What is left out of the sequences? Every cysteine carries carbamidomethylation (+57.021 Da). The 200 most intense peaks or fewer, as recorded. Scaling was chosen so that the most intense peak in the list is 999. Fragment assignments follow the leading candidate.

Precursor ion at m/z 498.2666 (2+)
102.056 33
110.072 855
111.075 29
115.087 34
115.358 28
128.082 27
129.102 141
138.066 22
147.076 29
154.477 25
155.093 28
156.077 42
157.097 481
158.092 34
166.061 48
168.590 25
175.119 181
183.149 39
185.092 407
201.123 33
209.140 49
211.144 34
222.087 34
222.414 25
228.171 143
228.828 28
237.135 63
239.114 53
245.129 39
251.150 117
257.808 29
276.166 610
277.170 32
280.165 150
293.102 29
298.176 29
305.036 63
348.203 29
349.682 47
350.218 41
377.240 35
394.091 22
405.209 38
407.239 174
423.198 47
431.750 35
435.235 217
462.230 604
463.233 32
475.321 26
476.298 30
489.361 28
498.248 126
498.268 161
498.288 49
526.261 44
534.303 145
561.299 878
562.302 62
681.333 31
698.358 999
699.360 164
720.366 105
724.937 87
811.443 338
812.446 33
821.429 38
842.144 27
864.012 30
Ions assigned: 102.056 (E immonium); 110.072 (H immonium); 111.075 (H immonium+i); 157.097 (a2); 158.092 (y1-17); 175.119 (y1); 183.149 (int. PL-28); 185.092 (b2); 209.140 (int. HV-28); 211.144 (int. PL); 237.135 (int. HV); 251.150 (int. LH); 276.166 (y2); 277.170 (y2+i); 280.165 (b3-18); 298.176 (b3); 348.203 (int. PLH); 349.682 (y6^2); 350.218 (int. LHV); 405.209 (y3); 407.239 (a4); 423.198 (int. HVGE); 435.235 (b4); 462.230 (y4); 463.233 (y4+i); 498.268 (prec^2); 534.303 (b5); 561.299 (y5); 562.302 (y5+i); 681.333 (y6-17); 698.358 (y6); 699.360 (y6+i); 720.366 (b7); 811.443 (y7); 812.446 (y7+i)
Candidate peptides:
#1 SPLHVGETR (prob. 99%)
Theoretical neutral mass: 994.5196 Da
Bond coverage: 7 of 8
Protein match: Transcription intermediary factor 1-alpha (TRIM24, O15164)
Protein's organism: Homo sapiens
Order not shown by the fragments: S1-P2

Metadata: Sample: Homo sapiens. Experimental condition: strain: U2OS; material: cells; method: Q Exactive HF; fraction: F1. The proteins underwent trypsin digestion. Tandem mass spectra were obtained by HCD.